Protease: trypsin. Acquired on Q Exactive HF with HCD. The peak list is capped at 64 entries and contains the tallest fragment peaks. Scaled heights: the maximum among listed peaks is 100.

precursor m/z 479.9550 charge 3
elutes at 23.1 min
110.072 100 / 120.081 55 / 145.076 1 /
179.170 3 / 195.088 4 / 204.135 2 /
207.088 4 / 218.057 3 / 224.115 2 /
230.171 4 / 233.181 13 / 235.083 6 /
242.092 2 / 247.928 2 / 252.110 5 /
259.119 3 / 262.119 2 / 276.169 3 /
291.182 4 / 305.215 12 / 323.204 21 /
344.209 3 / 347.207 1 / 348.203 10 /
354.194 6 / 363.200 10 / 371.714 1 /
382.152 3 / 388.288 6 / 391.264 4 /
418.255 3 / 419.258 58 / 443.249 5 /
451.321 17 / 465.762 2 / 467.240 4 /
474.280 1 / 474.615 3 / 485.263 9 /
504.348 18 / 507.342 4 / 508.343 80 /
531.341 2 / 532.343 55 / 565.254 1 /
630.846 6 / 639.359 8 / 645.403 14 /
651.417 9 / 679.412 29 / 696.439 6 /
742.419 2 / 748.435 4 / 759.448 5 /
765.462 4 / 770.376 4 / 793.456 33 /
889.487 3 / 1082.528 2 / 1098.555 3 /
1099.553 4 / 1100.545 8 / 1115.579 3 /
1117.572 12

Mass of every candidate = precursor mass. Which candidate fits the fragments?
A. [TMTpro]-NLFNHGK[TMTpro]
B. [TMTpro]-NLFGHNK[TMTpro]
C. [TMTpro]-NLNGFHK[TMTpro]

(A)
Matches (b and y ions) = 10 for A, 5 for B and 3 for C.

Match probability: 0.99
Marked peaks:
110.072  imm. H
120.081  imm. F
195.088  int HG
224.115  int NH-28
252.110  int NH
262.119  int FN
305.215  cleaved tag
323.204  y(3)^2+
371.714  y(4)-17^2+
391.264  a(1)
419.258  b(1)
451.321  y(1)
465.762  b(5)^2+
474.280  prec-17^3+
485.263  b(6)-18^2+
504.348  a(2)
508.343  y(2)
532.343  b(2)
645.403  y(3)
651.417  a(3)
679.412  b(3)
742.419  y(4)-17
759.448  y(4)
765.462  a(4)
793.456  b(4)
889.487  y(5)-17